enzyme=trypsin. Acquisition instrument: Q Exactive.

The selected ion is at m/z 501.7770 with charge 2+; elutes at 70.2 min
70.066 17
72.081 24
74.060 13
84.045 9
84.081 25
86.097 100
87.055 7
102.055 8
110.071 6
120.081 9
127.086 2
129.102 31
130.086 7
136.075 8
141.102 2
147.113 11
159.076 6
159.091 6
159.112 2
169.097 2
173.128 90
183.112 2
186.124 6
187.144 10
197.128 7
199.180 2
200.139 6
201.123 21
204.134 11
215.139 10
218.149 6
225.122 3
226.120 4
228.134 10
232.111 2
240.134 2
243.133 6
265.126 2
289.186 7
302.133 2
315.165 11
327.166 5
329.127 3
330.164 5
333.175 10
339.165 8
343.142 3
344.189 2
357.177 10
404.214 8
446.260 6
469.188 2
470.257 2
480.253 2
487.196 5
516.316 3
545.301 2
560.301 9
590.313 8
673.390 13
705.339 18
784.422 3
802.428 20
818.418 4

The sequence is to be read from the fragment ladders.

At charge 2+, a precursor m/z of 501.7770 gives a neutral mass of 1001.539 Da.

y series, read from the C-terminus, starting from water plus a proton (19.018):
y1 147.113: +128.095 = K
y2 204.134: +57.021 = G
y3 333.175: +129.041 = E
y4 446.260: +113.085 = L/I
y5 560.301: +114.041 = N
y6 673.390: +113.089 = L/I
y7 802.428: +129.038 = E
What is left from the last y ion to MH+: 200.12 = maybe L/I + S, or T + V; order not shown

The b ladder begins at 1.007 (a proton) and is read from the N-terminus:
b2 201.123: +200.116 = maybe L/I + S, or T + V; order not shown
b3 330.164: +129.041 = E

Result: [200.116]ELNLEGK, incomplete where a mass is shown. L = Leu or Ile.

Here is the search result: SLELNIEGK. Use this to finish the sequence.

- SL: calculated 200.116, observed 200.116
Whole peptide: calculated 1001.539 Da, measured 1001.539.

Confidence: very high, 99%
Fragment annotation: 147.113 is y1; 204.134 is y2; 333.175 is y3; 446.260 is y4; 560.301 is y5; 673.390 is y6; 802.428 is y7; 201.123 is b2; 330.164 is b3; 129.102 is y1-H2O; 130.086 is y1-NH3; 186.124 is y2-H2O; 315.165 is y3-H2O; 784.422 is y7-H2O; 183.112 is b2-H2O; 173.128 is a2; 200.139 is internal-LN-CO; 215.139 is internal-LE-CO; 225.122 is internal-LE-H2O; 228.134 is internal-LN; 243.133 is internal-LE; 339.165 is internal-ELN-H2O; 357.177 is internal-ELN; 470.257 is internal-LELN; 84.045 is imm(E-H2O); 84.081 is imm(K-NH3); 86.097 is imm(L/I); 87.055 is imm(N); 102.055 is imm(E)
Further peaks fit a co-eluting peptide: TGPAC(cam)VTLDSVDAAK [z=3] - 159.076 is b2; 218.149 is y2; 289.186 is y3; 327.166 is b4; 404.214 is y4; 487.196 is b5; 590.313 is y6; 705.339 is y7; 818.418 is y8